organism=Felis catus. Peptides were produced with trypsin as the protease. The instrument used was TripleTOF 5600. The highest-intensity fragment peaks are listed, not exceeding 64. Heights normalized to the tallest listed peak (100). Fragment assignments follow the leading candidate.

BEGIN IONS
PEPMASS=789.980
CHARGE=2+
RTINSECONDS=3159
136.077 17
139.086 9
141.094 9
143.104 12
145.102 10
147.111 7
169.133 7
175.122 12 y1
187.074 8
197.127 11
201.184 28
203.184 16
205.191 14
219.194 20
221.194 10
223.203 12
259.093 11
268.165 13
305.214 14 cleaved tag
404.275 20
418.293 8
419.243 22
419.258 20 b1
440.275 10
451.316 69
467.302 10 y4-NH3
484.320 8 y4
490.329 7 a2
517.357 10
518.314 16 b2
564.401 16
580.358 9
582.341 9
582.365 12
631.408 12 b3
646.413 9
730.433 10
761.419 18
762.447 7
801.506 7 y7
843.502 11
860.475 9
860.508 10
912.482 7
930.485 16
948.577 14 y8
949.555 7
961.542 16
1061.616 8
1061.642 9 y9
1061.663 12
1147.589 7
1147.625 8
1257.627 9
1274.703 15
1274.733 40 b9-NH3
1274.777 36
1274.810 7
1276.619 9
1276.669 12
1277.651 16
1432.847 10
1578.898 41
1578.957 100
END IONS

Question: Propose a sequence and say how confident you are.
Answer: [iTRAQ8plex]-NVIFGFLPVLR (confidence 0.90)
Further peaks fit a co-eluting peptide: [iTRAQ8plex]-VLEDVTGEEFVLFMK[iTRAQ8plex], charge 3, m/z 788.77; its peaks: y1 451.316, y2 582.365, b3 646.413, b5 860.508, b8 1147.625, b9 1276.669